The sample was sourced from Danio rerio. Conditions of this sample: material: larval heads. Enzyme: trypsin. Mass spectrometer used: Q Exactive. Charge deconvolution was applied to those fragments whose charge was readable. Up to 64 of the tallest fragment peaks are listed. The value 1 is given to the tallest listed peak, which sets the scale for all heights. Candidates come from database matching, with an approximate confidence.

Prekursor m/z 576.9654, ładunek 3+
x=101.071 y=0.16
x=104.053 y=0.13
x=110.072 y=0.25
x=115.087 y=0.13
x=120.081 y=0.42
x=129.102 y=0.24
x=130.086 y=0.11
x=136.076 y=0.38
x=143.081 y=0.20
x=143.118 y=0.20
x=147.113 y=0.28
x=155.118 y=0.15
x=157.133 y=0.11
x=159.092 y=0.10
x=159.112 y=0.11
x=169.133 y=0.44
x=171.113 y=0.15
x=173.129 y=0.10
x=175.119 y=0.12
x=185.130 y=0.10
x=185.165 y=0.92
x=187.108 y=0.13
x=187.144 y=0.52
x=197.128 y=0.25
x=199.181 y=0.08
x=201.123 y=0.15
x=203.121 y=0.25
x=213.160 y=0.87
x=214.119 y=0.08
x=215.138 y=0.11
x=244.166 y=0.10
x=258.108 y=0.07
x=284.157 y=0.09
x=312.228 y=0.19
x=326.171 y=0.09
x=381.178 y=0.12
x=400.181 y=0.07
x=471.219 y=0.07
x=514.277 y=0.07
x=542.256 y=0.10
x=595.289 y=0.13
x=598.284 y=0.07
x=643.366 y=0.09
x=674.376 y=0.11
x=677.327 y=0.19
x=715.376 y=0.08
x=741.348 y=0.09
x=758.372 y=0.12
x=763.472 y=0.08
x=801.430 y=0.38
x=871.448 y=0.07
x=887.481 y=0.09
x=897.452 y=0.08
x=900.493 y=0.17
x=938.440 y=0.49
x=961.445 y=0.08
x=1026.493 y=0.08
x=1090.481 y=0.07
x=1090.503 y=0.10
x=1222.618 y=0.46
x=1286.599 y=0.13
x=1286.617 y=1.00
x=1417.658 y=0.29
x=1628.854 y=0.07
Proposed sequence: VLVMPVEGSHWLSM[Oxidation]K
Confidence: 0.99
Not ruled out: nothing close
Modifications: oxidation on M14 | Intensity explained: 43% | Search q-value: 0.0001 | Residues the ladder does not order: V1-L2, E7-L12, S13-M14
Annotated peaks: 104.053 imm M | 110.072 imm H | 129.102 y1-H2O | 130.086 y1-NH3 | 147.113 y1 | 159.092 imm W | 185.165 a2 | 213.160 b2 | 312.228 b3 | 326.171 internal-PVE | 381.178 y3 | 595.289 y10^2+ | 897.452 y8-CH4SO | 1026.493 y9-CH4SO | 1090.503 y9 | 1222.618 y11-CH4SO | 1286.617 y11 | 1417.658 y12